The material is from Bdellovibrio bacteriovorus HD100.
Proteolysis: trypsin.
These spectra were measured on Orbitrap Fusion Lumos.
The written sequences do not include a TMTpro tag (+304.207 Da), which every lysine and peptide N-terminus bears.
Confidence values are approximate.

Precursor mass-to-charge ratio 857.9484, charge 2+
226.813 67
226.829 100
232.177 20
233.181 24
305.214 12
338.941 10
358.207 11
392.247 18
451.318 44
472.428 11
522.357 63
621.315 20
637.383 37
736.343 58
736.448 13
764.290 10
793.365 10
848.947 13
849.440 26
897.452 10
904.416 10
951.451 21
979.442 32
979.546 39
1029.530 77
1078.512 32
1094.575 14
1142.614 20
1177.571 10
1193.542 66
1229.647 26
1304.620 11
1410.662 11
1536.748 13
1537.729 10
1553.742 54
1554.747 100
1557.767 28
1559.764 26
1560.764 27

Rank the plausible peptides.
SNDDGWVDAK (0.99)

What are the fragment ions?
305.214 -> intact tag, 392.247 -> b1, 451.318 -> y1, 522.357 -> y2, 621.315 -> b3, 637.383 -> y3, 736.343 -> b4, 736.448 -> y4, 793.365 -> b5, 848.947 -> parent-H2O²⁺, 849.440 -> parent-NH3²⁺, 951.451 -> a6, 979.442 -> b6, 979.546 -> y6, 1078.512 -> b7, 1094.575 -> y7, 1193.542 -> b8

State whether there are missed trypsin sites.
No.

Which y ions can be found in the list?
y1, y2, y3, y4, y6 and y7.

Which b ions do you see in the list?
b1, b3, b4, b5, b6, b7 and b8.